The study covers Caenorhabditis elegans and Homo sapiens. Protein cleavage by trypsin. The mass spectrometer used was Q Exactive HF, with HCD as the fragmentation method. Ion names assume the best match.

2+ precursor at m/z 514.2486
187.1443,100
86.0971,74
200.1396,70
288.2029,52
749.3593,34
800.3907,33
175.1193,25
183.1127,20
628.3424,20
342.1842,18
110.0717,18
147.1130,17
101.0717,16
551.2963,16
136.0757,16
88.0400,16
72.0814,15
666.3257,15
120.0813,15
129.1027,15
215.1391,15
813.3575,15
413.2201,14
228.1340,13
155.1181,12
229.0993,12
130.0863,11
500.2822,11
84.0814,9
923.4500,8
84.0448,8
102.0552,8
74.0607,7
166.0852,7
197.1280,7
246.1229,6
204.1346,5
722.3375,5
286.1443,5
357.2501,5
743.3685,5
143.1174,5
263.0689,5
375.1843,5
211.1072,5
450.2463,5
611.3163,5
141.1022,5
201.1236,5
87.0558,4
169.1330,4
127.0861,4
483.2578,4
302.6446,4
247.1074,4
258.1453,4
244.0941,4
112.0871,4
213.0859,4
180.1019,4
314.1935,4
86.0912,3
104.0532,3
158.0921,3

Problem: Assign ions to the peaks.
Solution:
  175.1193 y_1 +R
  450.2463 y_3 +FQ
  551.2963 y_4 +T
  666.3257 y_5 +D
  813.3575 y_6 +M[+15.9949]
  215.1391 b_2 +TI
  158.0921 y_1-NH3
  749.3593 y_6-CH4SO
  197.1280 b_2-H2O
  74.0607 a_1
  187.1443 a_2
  84.0448 Imm-Q-NH3
  86.0971 Imm-L/I
  88.0400 Imm-D
  101.0717 Imm-Q
  104.0532 Imm-M
  112.0871 Imm-R-NH3
  120.0813 Imm-F

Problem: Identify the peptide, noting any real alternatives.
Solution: TIM[+15.9949]DTFQR (0.99)

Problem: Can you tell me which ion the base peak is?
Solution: At m/z 187.1443: a_2, corresponding to the first 2 residues (TI), charge 1+, minus CO.

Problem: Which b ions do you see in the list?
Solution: b2.